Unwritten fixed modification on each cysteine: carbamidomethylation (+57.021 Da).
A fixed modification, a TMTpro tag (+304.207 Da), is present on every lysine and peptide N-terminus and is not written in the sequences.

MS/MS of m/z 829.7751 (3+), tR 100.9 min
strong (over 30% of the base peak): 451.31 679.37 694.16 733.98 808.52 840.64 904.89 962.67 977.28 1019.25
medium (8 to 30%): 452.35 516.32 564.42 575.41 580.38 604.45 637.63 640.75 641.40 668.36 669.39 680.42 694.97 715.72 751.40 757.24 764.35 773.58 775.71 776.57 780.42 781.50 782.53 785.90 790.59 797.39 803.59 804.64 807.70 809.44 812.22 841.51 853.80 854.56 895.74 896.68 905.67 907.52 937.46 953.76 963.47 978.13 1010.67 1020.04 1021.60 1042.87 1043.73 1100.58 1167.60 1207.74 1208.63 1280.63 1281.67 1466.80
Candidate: SEFPESWLWNVEDLK
Estimated probability: 99%
Chemical formula: C104[13C]14H173N21[15N]4O33
Theoretical neutral mass: 2486.2979 Da
Precursor mass error: +2.2 ppm
Share of listed intensity explained: 55%
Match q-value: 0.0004
Source protein: Complement C3 (C3, P01024)
Precursor neutral mass: 2486.303 Da
Stretches of unproven order: S1-F3, P4-E5, S6-W7
Explained peaks: 451.31: y1; 564.42: y2; 679.37: y3; 808.52: y4; 907.52: y5; 1021.60: y6; 1207.74: y7; 604.45: y7^2; 797.39: y10^2; 668.36: b3; 1167.60: b7; 1280.63: b8; 640.75: b8^2; 1466.80: b9; 733.98: b9^2; 840.64: b11^2; 904.89: b12^2; 962.67: b13^2; 1019.25: b14^2; 575.41: b7-H2O^2; 452.35: y1 isotope; 669.39: b3 isotope; 680.42: y3 isotope; 809.44: y4 isotope; 1208.63: y7 isotope; 1281.67: b8 isotope

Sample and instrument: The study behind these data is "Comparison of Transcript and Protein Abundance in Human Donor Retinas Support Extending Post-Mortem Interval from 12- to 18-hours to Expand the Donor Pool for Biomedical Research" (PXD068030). Biological source: Homo sapiens. Experimental condition: material: retina (macular punch inferior to fovea); mixed in multiplex: post-mortem interval 12 h and 18 h, 7 donors; fraction: high pH fraction 29% acetonitrile. Protein cleavage by trypsin. The instrument in this experiment was Orbitrap Eclipse; ions were fragmented by CID. Low-resolution MS/MS; allow 0.5 m/z on fragment masses.